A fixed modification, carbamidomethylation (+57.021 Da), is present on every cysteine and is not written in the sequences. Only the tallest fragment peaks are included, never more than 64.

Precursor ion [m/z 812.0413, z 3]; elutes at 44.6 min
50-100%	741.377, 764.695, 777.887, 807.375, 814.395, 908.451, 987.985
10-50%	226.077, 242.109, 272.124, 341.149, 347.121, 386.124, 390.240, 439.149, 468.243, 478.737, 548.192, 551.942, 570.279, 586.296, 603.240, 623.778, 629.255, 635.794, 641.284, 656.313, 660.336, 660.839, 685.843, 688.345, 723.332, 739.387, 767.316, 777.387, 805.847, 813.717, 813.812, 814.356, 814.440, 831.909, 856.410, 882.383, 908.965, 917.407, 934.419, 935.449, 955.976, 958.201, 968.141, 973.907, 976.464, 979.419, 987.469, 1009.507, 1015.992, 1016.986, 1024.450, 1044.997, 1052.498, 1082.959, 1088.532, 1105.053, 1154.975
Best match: SGDSGGSAYVAYNIHVN(+0.98)GVLHCR
Estimated probability: 0.85
Modifications: deamidation on N17; Chemical formula: C103H156N32O35S; Theoretical neutral mass: 2433.1132 Da; Error: -4.6 ppm; Bond coverage: 9 of 22; Protein match: Sorting nexin-17 (SNX17, Q15036); Organism: Homo sapiens; Neutral mass: 2433.102 Da; Order taken from the database: S1-S4, Y9-V10, A11-Y12, N13-V16, G18-R23
Fragment matches: 908.451 y15(2+), 741.377 y6, 386.124 b5-18, 548.192 b7, 347.121 b4, 1015.992 y18(2+), 856.410 y7, 777.387 y13(2+), 935.449 y16-17(2+), 987.469 y17(2+), 272.124 internal VN(+0.98)G, 660.336 y11(2+)

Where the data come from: Taxon: Homo sapiens. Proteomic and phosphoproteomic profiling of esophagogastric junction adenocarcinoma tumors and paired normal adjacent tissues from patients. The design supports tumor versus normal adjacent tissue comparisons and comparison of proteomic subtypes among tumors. The sample: material: esophagogastric junction tissue. The sample was digested using trypsin. What were the spectra measured on? autoflex.